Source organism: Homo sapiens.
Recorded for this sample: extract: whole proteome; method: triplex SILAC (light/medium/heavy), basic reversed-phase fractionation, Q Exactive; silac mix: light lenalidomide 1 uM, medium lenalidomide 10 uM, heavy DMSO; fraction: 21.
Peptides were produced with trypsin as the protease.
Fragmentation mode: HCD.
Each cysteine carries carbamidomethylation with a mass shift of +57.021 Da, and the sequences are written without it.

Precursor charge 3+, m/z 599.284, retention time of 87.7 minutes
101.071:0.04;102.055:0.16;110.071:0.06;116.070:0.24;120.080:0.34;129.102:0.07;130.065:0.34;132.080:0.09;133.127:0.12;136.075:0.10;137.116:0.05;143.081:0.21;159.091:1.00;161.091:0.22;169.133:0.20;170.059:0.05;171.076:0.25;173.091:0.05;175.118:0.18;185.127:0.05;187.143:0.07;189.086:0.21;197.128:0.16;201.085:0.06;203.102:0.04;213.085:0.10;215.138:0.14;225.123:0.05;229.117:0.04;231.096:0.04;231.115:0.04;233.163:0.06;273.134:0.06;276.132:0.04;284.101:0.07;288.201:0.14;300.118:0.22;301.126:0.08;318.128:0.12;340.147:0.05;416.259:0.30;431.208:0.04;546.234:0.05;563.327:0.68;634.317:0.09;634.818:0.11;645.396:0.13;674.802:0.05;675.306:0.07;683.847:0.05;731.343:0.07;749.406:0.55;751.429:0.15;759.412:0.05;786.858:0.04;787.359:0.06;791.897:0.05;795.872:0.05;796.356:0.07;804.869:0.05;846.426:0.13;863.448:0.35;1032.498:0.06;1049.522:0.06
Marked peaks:
- 101.071: immonium Q
- 102.055: immonium E
- 120.080: immonium F
- 159.091: immonium W
- 161.091: a2
- 171.076: b2-H2O
- 175.118: y1
- 189.086: b2
- 203.102: internal-TE-CO
- 213.085: internal-TE-H2O
- 229.117: internal-LD
- 231.096: internal-TE
- 273.134: internal-NW-CO
- 276.132: internal-FQ
- 288.201: y2
- 300.118: b3-H2O
- 301.126: internal-NW
- 318.128: b3
- 416.259: y3
- 431.208: b4
- 546.234: b5
- 563.327: y4
- 674.802: y10-NH3 2+
- 675.306: y10-NH3 2+ iso1
- 731.343: y11-NH3 2+
- 749.406: y5
- 795.872: y12-NH3 2+
- 846.426: y6-NH3
- 863.448: y6
- 1032.498: y7-NH3
- 1049.522: y7
First choice: STELDSNWNWFQLR
Posterior probability: 99%
Chemical formula: C81H114N22O25 | Bonds covered: 11 of 13 | Species: Homo sapiens | Observed mass: 1794.830 Da | Residues the ladder does not order: S1-T2, S6-N7